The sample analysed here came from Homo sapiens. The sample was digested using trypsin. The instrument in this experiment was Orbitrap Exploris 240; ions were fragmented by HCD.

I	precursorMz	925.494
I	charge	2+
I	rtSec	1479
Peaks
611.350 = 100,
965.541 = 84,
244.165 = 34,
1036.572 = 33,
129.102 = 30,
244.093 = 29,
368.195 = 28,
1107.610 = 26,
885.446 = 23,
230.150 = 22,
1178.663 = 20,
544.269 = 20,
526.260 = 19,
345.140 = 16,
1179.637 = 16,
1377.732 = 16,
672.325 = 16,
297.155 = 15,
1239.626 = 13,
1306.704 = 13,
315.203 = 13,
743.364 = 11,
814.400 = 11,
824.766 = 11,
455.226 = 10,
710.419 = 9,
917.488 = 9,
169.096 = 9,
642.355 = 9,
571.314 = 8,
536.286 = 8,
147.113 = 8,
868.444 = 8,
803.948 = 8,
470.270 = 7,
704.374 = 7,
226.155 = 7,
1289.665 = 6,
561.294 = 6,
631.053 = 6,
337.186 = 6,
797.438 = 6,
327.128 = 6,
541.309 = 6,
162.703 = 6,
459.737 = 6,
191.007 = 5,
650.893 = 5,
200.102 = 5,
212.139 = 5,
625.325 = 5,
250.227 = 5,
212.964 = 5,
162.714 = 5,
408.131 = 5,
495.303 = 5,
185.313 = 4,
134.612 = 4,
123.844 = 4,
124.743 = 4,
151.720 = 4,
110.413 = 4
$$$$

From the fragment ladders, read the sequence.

The precursor, m/z 925.494 with charge state 2+, has neutral mass 1848.973 Da.

In the y series, reading runs from the C-terminus and begins at water plus a proton (19.018):
y1 147.113: +128.095 = K
y2 244.165: +97.052 = P
y3 315.203: +71.038 = A
y? 611.350: +296.147 = unidentified residues
y? 710.419: +99.069 = V
y? 797.438: +87.019 = S
y? 965.541: +168.103 = a gap that fits A + P (order open)
y? 1036.572: +71.031 = A
y? 1107.610: +71.038 = A
y? 1178.663: +71.053 = A
y? 1306.704: +128.041 = Q
y? 1377.732: +71.028 = A
MH+ exceeds the last y ion by 472.25, corresponding to unidentified residues

The b series goes from the N-terminus, and its starting value is a proton (1.007):
b2 244.093: +243.086 = a gap that fits D + Q, or E + N, or G + W (order open)
b3 345.140: +101.047 = T
b5 544.269: +199.129 = a gap that fits A + K (order open)
b6 672.325: +128.056 = Q
b7 743.364: +71.039 = A
b8 814.400: +71.036 = A
b9 885.446: +71.046 = A
b? 1239.626: +354.180 = unidentified residues

Joining the ladders at b 345.140 and y 1377.732: 128.12 = K

Combined: [243.086]TKAQAAA[168.103]SV[296.147]APK. These steps give only the mass of each gap.

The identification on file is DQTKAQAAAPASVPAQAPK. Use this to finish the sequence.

243.086 = DQ (calculated 243.086)
168.103 = PA (calculated 168.090)
296.147 = PAQ (calculated 296.148)
Calculated mass 1848.969 Da; observed 1848.973 Da.

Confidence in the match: 0.99
Peak annotations:
- y1, 147.113
- y2, 244.165
- y3, 315.203
- y6, 611.350
- y7, 710.419
- y8, 797.438
- y10, 965.541
- y11, 1036.572
- y12, 1107.610
- y13, 1178.663
- y14, 1306.704
- y15, 1377.732
- y17++, 803.948
- b2, 244.093
- b3, 345.140
- b5, 544.269
- b6, 672.325
- b7, 743.364
- b8, 814.400
- b9, 885.446
- b13, 1239.626
- b15++, 704.374
- y1-H2O, 129.102
- y2-H2O, 226.155
- y14-NH3, 1289.665
- b3-H2O, 327.128
- b4-H2O, 455.226
- b5-H2O, 526.260
- internal AP, 169.096
- internal AQ, 200.102
- internal TK-H2O, 212.139
- internal TK, 230.150
- internal PAQ, 297.155
- internal PAQA, 368.195